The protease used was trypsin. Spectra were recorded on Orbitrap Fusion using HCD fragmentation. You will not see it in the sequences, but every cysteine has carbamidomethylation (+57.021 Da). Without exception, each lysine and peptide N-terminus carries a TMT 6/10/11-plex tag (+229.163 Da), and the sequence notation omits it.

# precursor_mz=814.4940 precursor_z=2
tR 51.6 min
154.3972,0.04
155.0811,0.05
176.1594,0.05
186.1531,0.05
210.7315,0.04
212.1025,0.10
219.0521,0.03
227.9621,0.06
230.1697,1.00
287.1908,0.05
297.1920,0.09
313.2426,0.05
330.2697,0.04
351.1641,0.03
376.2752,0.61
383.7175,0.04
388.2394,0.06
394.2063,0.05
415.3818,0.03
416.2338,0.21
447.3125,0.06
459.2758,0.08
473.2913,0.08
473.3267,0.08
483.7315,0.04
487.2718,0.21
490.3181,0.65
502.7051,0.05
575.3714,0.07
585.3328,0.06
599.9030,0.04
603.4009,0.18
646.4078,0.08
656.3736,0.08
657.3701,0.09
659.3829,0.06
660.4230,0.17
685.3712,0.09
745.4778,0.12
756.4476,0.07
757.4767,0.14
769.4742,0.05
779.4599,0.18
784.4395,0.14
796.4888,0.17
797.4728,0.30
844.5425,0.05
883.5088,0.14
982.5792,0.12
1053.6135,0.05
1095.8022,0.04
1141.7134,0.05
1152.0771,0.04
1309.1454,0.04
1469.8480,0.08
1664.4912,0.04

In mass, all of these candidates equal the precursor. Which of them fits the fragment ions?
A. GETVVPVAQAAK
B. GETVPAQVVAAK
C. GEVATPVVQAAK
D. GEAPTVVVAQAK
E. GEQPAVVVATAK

Option: D; peptide: GEAPTVVVAQAK.

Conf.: 99%
Ion assignments:
230.17	intact tag
287.19	b1
376.28	y1
388.24	a2
416.23	b2
447.31	y2
459.28	a3
487.27	b3
575.37	y3
646.41	y4
685.37	b5
745.48	y5
756.45	a6
784.44	b6
844.54	y6
883.51	b7
982.58	b8
1053.61	b9
1141.71	y9